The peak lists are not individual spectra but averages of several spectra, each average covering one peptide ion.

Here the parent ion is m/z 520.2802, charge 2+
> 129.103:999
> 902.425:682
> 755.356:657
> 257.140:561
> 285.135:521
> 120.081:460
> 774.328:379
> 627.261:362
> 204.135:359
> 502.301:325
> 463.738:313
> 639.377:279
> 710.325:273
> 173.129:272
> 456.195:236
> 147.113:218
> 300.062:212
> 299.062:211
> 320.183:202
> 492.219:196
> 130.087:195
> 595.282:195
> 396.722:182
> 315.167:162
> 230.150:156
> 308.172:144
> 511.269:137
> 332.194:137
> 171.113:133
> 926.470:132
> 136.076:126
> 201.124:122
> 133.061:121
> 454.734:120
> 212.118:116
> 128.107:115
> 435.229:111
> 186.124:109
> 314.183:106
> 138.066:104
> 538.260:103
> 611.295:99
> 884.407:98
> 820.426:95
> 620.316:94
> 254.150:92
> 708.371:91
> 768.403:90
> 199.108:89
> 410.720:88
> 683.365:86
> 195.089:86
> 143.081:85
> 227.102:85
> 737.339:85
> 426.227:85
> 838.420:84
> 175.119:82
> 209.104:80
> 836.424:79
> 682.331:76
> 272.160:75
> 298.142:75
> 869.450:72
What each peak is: 129.10 (y1-H2O+) | 130.09 (y1-NH3+) | 147.11 (y1+) | 171.11 (b2+) | 186.12 (y2-H2O+) | 204.14 (y2+) | 254.15 (b3-H2O+) | 272.16 (b3+) | 298.14 (b6++) | 308.17 (internal-HGI) | 314.18 (y3-H2O+) | 315.17 (y3-NH3+) | 320.18 (y6++) | 332.19 (y3+) | 426.23 (y8-H2O++) | 435.23 (y8++) | 454.73 (y9-H2O++) | 463.74 (y9++) | 502.30 (y5+) | 511.27 (precursor-H2O++) | 538.26 (b5+) | 595.28 (b6+) | 708.37 (b7+) | 768.40 (y7+) | 836.42 (b8+) | 869.45 (y8+) | 926.47 (y9+)
Proposed peptides:
1. LGTEHGIQGK (very high)
Theoretical neutral mass: 1038.5458 Da
Share of listed intensity explained: 39%
Protein's organism: Escherichia coli
Order not shown by the fragments: none

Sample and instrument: Origin (species): Escherichia coli. Tandem mass spectra were obtained by HCD.